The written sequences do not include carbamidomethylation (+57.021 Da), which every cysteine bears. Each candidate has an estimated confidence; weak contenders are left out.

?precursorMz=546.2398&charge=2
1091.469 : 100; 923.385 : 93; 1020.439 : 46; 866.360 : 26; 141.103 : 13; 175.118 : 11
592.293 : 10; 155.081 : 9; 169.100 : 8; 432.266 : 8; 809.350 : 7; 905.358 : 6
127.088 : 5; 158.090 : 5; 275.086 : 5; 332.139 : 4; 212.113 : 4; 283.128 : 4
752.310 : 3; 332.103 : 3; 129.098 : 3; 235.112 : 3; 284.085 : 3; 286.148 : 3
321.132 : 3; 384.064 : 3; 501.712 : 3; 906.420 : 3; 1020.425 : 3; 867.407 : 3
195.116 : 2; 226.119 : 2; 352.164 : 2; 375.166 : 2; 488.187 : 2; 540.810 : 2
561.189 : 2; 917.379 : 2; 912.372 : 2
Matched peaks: y1 +R (175.118) | y5 (592.293) | y6 +C (752.310) | y7 +G (809.350) | y8 +G (866.360) | y9 +G (923.385) | y10 +P (1020.439) | b2 +AP (169.100) | b3 +G (226.119) | y1-NH3 (158.090) | y9-H2O (905.358) | y10-H2O 2+ (501.712) | a2 (141.103) | precursor (1091.469) | PG-CO internal (127.088) | PG internal (155.081) | GGGC internal (332.103)
First choice: APGGGCCTGVR
How sure: 99%
Modified residues: only the fixed ones; Elemental formula: C41H70N16O15S2; Theoretical neutral mass: 1090.4648 Da; Backbone bonds with an ion: 7 of 10; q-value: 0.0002; Residues the ladder does not order: C7-V10

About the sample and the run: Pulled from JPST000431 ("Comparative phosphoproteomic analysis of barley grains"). The sample: organism: Hordeum vulgare; material: seed embryo; extract: phosphopeptide enrichment (HAMMOC). Digestion was done with trypsin. MS/MS acquired on TripleTOF 5600.